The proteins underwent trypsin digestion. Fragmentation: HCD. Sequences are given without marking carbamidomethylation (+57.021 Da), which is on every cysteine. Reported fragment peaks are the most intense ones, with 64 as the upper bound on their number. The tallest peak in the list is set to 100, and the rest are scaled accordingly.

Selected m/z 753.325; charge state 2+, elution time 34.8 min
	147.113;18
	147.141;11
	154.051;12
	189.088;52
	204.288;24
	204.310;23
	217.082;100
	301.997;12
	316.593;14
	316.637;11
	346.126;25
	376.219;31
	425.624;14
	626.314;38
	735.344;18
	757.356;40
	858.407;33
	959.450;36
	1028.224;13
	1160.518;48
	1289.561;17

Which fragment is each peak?
  147.113 y1
  376.219 y3
  626.314 y5
  757.356 y6
  858.407 y7
  959.450 y8
  1160.518 y10
  1289.561 y11
  217.082 b2
  346.126 b3
  189.088 a2

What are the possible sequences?
SEESNTTMSYTQK (prob. 99%)

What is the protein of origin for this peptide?
Isoform 10 of Sorbin and SH3 domain-containing protein 2 (SORBS2, O94875-10), residues 14 to 26.

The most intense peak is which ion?
The identity of the m/z 217.082 peak is b2: the first 2 residues (SE), charge 1+.